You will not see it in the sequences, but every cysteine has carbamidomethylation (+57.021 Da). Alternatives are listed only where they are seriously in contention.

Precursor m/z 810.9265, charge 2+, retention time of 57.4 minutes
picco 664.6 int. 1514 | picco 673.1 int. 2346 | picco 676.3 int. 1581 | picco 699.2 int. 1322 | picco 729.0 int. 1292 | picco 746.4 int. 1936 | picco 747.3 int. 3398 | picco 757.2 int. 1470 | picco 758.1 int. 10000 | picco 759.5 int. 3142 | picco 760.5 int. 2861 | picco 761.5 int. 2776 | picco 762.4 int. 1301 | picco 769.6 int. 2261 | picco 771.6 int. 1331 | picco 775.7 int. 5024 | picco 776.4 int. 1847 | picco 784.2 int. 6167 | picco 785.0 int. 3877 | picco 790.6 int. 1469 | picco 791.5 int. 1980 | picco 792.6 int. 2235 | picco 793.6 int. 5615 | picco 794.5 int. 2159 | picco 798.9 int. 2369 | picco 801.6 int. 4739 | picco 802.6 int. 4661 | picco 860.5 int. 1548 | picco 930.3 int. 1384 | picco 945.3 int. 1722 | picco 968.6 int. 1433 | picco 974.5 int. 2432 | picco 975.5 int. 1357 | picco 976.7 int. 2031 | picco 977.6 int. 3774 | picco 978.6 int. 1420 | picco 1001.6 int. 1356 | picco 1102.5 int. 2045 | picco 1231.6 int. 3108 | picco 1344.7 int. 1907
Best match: YIIEQNLASEAELK
Probability correct: 0.99
Other candidates: n/a
Molecular formula: C72H117N17O25 | Calculated mass: 1619.8407 Da | Mass error: -1.4 ppm | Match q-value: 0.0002 | Order not fixed by the main ion series: Y1-I2, S9-K14
Identified fragments:
y6 676.3
y7 747.3
y8 860.5
y9 974.5
y10 1102.5
y11 1231.6
y12 1344.7
y12^2 673.1
precursor-18^2 801.6
y9+i 975.5

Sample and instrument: Digest: trypsin. The method of fragmentation was CID. Fragment masses are of low resolution, good to about 0.5 m/z.